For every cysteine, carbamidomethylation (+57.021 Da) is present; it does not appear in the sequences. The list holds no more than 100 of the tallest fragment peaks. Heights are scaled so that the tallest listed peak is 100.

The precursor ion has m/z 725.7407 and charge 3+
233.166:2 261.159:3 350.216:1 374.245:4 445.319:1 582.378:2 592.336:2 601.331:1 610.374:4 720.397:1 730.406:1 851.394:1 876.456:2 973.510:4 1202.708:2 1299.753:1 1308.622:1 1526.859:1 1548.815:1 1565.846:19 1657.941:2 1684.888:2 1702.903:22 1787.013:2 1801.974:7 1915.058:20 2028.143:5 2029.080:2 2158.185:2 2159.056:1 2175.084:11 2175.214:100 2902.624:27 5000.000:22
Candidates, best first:
#1 FLLVHPERPLPPYVQQNK | 0.99
Modifications: none; Calculated monoisotopic mass: 2174.2000 Da; Bonds covered: 11 of 17; Stretches of unproven order: P6-R8, P9-L10, P12-Q15
Peak annotations: 876.456 -> y7, 973.510 -> y8, 592.336 -> y10++, 1565.846 -> y13, 1702.903 -> y14, 1801.974 -> y15, 601.331 -> y15+++, 2028.143 -> y17, 261.159 -> b2, 374.245 -> b3, 610.374 -> b5, 1202.708 -> b10, 1299.753 -> b11, 1787.013 -> b15, 1915.058 -> b16, 2029.080 -> b17, 1548.815 -> y13-NH3, 1684.888 -> y14-H2O, 233.166 -> a2, 582.378 -> a5, 2175.214 -> precursor, 350.216 -> internal-LVH

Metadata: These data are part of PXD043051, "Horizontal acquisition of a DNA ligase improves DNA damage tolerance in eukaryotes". Sample species: Adineta vaga. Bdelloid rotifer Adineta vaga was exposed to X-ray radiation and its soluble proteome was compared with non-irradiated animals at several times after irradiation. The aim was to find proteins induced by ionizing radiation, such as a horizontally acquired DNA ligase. Sample details: material: whole animal soluble protein extract. Proteins were subjected to digestion with trypsin. Instrument = timsTOF Pro.